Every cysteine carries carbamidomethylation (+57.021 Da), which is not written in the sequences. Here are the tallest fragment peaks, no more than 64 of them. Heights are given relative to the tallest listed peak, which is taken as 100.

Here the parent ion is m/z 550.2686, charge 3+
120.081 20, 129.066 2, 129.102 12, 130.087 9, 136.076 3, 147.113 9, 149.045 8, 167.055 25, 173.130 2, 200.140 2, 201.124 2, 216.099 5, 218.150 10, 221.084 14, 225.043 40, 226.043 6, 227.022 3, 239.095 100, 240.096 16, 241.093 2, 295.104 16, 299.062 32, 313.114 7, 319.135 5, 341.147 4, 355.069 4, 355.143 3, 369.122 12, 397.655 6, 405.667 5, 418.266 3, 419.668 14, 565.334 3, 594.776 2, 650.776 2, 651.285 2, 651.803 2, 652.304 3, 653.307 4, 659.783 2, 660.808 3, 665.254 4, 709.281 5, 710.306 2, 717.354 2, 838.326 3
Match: TNLNVEEVFFSIAK and a calcium ion in place of two protons (+37.947 Da), position not fixed by the fragments
Est. probability: 0.90
Close rivals: none
Precursor neutral mass: 1647.784 Da
Fragment annotation: y1 +K 147.11; y2 +A 218.15; y4 +SI 418.27; y5 +F 565.33; y11 2+ 660.81; y12 2+ +L 717.35; b2 +TN 216.10; b6 709.28; b7 +E 838.33; y1-H2O 129.10; y1-NH3 130.09; y2-H2O 200.14; y2-NH3 201.12; y11-H2O 2+ 651.80; y11-NH3 2+ 652.30; Imm-F 120.08

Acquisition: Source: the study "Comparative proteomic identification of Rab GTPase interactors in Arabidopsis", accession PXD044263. Species sampled: Arabidopsis thaliana. Experimental condition: strain: Col-0; material: roots; treatment: naphthyl acetic acid; dose: 5 µM; time: 3 days after treatment (17 days growth); medium: 0.3x Murashige and Skoog, 1% sucrose, liquid; extract: anti-GFP co-immunoprecipitation of crosslinked microsomes. Cleaved with trypsin. Acquisition instrument: Q Exactive.